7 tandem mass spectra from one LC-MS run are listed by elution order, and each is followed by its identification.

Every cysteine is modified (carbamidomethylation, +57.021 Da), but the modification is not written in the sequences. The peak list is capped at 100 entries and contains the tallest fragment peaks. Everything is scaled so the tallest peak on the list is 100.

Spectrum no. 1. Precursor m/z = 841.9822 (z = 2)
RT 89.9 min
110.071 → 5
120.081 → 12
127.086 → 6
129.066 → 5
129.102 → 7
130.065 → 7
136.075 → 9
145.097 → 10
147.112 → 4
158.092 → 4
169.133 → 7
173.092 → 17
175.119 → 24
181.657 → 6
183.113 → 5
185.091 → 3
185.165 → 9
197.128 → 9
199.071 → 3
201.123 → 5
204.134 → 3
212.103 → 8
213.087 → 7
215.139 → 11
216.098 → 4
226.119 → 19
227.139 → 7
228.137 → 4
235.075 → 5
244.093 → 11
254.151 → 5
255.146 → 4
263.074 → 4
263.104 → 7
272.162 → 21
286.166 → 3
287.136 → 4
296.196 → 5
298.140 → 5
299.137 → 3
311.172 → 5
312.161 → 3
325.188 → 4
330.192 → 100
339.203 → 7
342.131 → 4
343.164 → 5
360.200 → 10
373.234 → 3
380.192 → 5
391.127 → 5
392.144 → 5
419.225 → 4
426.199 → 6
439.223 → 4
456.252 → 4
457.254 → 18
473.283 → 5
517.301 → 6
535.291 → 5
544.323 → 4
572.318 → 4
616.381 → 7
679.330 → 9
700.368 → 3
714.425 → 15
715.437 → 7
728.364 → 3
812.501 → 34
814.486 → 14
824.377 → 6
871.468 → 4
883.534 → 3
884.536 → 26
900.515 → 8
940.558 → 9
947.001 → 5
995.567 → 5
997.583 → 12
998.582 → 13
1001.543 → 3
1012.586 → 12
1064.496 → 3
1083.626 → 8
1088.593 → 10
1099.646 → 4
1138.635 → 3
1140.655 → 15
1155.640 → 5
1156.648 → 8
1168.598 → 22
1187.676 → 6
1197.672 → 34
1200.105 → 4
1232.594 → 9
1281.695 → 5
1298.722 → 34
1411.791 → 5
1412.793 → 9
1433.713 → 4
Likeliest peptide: TAVITGGAQGLGLAIGQR, 99%
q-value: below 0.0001
Fragment ions:
- a2, 145.097
- y1-17, 158.092
- b2, 173.092
- y1, 175.119
- internal TGG, 216.098
- internal GLG, 228.137
- b3-18, 254.151
- b3, 272.162
- internal TGGA, 287.136
- y3, 360.200
- y4-17, 456.252
- y4, 473.283
- y5, 544.323
- y7, 714.425
- y9, 884.536
- y10-17, 995.567
- y10, 1012.586
- y11, 1083.626
- y12, 1140.655
- y13, 1197.672
- y14-17, 1281.695
- y14, 1298.722
- y15, 1411.791

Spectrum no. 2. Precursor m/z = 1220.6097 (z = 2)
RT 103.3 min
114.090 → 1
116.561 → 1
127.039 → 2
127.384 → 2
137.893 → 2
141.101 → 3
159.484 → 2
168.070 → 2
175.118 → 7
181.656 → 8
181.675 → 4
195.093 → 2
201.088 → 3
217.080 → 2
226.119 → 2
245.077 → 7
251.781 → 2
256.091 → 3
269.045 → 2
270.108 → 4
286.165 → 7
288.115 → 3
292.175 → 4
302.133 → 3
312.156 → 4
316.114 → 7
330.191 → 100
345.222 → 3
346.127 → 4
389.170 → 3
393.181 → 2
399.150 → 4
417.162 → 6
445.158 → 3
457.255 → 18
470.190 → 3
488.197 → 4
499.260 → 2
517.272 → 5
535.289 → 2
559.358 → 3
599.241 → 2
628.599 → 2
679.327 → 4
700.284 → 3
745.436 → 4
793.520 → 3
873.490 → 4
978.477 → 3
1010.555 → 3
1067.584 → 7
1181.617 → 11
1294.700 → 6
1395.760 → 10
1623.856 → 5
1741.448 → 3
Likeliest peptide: ATDEAETVEVTINGHQWLTGLR, 99%
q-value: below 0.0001
Fragment ions:
- y1, 175.118
- b3-18, 270.108
- b3, 288.115
- internal AET, 302.133
- internal DEA, 316.114
- y3, 345.222
- internal TDE, 346.127
- a4, 389.170
- b4-18, 399.150
- b4, 417.162
- internal DEAE, 445.158
- b5-18, 470.190
- b5, 488.197
- y5, 559.358
- b6-18, 599.241
- b7-18, 700.284
- y6, 745.436
- y7, 873.490
- y8, 1010.555
- y9, 1067.584
- y10, 1181.617
- y11, 1294.700
- y12, 1395.760
- y14, 1623.856

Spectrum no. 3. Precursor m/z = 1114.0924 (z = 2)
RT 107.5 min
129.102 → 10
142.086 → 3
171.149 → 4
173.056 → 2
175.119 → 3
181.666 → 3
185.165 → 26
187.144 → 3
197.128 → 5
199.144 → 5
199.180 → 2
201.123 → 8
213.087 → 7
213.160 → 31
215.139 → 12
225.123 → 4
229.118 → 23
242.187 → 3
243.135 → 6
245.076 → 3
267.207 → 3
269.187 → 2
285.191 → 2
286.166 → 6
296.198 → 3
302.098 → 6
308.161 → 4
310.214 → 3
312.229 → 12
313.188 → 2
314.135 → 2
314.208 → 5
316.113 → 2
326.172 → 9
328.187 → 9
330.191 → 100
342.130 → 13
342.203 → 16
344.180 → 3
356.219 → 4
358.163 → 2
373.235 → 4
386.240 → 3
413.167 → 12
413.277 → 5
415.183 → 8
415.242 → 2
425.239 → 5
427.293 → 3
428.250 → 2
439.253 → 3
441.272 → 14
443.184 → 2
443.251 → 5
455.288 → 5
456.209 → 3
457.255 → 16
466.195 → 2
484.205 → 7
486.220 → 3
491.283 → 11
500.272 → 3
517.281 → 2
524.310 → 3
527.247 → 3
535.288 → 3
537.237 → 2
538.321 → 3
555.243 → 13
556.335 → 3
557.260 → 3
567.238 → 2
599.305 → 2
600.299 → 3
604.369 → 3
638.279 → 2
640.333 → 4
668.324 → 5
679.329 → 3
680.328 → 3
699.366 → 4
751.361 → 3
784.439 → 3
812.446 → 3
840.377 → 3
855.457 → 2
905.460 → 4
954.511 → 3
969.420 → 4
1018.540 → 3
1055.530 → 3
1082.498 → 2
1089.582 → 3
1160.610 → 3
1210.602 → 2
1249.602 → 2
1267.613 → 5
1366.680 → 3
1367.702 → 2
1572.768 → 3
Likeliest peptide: LVVELTPDEAAALGDELKGVTS, 90%
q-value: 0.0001
Fragment ions:
- a2, 185.165
- b2, 213.160
- b3, 312.229
- a4, 413.277
- b4, 441.272
- y5, 491.283
- y6, 604.369
- y9, 905.460
- y10, 1018.540
- y11, 1089.582
- y12, 1160.610
- y16, 1572.768

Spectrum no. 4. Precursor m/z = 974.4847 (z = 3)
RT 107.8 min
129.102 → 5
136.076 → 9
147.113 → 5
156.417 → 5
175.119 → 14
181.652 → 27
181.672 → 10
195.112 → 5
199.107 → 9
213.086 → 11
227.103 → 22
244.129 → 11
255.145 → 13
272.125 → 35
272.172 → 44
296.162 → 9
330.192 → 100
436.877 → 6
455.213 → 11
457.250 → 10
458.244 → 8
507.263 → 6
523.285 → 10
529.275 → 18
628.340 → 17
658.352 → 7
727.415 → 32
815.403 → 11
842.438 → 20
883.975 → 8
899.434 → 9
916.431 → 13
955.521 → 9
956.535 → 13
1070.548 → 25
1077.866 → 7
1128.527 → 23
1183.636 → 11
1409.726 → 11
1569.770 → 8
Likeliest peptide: DGVIPPTLNYETPDPEIDLDVVAGEPR, 90%
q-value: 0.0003
Fragment ions:
- imm(Y), 136.076
- y1, 175.119
- internal PP, 195.112
- internal PT, 199.107
- internal PD, 213.086
- internal PE, 227.103
- a3, 244.129
- y2-17, 255.145
- b3, 272.125
- y2, 272.172
- internal PPT, 296.162
- internal DPEI, 455.213
- y4, 458.244
- internal PPTLN, 523.285
- y5, 529.275
- y6, 628.340
- y7, 727.415
- y8, 842.438
- y9, 955.521
- b10, 1070.548
- y11, 1183.636
- y13, 1409.726

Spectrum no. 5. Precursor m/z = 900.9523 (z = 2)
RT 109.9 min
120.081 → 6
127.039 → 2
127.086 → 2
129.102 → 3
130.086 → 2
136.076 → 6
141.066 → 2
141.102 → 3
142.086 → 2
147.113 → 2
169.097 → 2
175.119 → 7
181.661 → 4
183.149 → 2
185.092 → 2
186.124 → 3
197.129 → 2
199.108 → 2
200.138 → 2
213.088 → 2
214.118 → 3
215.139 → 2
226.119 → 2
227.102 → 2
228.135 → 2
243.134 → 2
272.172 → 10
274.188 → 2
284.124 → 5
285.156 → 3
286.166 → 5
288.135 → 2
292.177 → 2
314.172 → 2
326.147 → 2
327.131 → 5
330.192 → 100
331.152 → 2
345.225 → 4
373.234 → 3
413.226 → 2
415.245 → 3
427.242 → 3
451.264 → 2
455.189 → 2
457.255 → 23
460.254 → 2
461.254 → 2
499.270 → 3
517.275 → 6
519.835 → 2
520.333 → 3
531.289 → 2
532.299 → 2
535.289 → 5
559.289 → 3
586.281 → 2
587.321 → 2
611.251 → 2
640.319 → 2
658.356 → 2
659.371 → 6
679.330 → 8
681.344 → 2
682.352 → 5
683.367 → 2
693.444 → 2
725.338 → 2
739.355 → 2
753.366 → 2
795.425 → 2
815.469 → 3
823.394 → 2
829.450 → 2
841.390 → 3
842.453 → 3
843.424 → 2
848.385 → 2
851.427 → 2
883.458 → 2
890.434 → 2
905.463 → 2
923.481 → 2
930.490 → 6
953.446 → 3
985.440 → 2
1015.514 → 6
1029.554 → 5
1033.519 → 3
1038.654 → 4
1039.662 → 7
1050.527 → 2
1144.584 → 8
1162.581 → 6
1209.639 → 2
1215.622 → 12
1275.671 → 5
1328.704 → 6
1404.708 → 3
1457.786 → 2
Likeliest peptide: TGGGAELADVDELLDAVR, 90%
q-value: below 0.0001
Fragment ions:
- b2-18, 141.066
- y1, 175.119
- y2, 274.188
- b5-18, 326.147
- y3, 345.225
- b6-18, 455.189
- y4, 460.254
- b7, 586.281
- y7, 815.469
- y8, 930.490
- y9, 1029.554
- y10, 1144.584
- y11, 1215.622
- y12, 1328.704
Likely also present: NVALELFDAQLDQAVR (2+), giving b2 214.118, b3 285.156, y7 829.450, y9 1015.514, y10 1162.581, y11 1275.671, y12 1404.708

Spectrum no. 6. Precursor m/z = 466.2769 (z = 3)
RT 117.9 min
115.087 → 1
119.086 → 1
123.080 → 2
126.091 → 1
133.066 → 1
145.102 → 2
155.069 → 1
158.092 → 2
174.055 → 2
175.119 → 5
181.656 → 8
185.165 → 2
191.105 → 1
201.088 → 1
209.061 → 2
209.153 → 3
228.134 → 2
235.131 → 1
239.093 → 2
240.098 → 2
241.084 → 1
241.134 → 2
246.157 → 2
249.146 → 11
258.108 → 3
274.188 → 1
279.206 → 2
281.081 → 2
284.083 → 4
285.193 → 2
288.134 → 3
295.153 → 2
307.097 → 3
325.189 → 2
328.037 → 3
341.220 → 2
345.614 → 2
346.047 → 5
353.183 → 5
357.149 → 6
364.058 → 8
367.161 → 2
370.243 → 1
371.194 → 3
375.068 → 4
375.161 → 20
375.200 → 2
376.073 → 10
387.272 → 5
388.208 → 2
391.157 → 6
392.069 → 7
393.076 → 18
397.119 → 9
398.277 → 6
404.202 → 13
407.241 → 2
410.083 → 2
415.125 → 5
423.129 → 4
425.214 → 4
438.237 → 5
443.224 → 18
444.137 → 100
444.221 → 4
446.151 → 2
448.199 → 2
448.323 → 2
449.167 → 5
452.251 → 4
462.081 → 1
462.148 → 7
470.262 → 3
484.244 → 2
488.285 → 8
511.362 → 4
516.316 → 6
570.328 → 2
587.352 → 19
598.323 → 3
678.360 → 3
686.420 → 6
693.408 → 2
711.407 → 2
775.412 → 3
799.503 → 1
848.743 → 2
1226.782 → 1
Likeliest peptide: EQIVQLVAELVR, 99%
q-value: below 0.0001
Fragment ions:
- y1-17, 158.092
- y1, 175.119
- b2-18, 240.098
- b2-17, 241.084
- b2, 258.108
- y2, 274.188
- b3-18, 353.183
- y3-17, 370.243
- b3, 371.194
- y3, 387.272
- b4-18, 452.251
- b4, 470.262
- y4, 516.316
- y5-17, 570.328
- y5, 587.352
- b5, 598.323
- y6, 686.420
- b6, 711.407
- y7, 799.503

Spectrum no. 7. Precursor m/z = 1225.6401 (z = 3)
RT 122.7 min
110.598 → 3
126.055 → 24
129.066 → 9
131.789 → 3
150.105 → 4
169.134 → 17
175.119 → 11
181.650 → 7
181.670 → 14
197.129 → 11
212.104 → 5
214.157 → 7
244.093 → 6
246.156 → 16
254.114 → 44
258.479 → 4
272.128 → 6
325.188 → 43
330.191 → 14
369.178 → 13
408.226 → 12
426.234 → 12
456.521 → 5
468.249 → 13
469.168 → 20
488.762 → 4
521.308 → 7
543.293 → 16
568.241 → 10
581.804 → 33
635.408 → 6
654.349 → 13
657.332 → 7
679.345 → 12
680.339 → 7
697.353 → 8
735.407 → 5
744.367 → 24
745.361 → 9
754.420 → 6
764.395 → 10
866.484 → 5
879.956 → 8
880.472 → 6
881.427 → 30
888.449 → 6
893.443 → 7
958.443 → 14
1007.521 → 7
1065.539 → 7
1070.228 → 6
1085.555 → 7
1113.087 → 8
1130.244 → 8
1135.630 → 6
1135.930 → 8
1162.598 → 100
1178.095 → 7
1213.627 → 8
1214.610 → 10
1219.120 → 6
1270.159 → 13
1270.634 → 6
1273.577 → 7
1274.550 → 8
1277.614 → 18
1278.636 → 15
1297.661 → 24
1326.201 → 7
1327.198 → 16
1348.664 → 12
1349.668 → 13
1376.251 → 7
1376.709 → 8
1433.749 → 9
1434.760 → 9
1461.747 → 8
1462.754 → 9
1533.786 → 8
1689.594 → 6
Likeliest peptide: [Acetyl]-TQPVQTIDVLLAEHAELELALADPALHSNPAEAR, 99%
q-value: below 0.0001
Fragment ions:
- internal PV-28, 169.134
- y1, 175.119
- internal PV, 197.129
- internal NP, 212.104
- y2, 246.156
- b2-18, 254.114
- b2, 272.128
- internal QPV, 325.188
- b3, 369.178
- internal PVQT, 426.234
- b4, 468.249
- y5, 543.293
- y11^2, 581.804
- internal PVQTID, 654.349
- y6, 657.332
- b6-18, 679.345
- b6, 697.353
- y7, 744.367
- y8, 881.427
- b9-17, 1007.521
- y10, 1065.539
- y21^2, 1113.087
- y11, 1162.598
- y12, 1277.614
- y25^2, 1326.201
- y13, 1348.664
- y13 iso1, 1349.668
- b13-17, 1433.749
- b13-17 iso1, 1434.760
- y14, 1461.747
- y14 iso1, 1462.754

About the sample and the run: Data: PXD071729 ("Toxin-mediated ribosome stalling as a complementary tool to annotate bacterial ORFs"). The biological source of the sample is Mycobacterium tuberculosis H37Rv. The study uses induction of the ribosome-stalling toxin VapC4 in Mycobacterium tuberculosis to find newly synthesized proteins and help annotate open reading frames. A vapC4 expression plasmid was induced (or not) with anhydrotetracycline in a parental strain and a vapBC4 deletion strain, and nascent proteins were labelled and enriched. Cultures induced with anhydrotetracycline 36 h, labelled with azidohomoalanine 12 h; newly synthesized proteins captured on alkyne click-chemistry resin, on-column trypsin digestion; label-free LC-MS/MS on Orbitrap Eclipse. Digestion: trypsin. Measurements were performed with Orbitrap Eclipse as the instrument.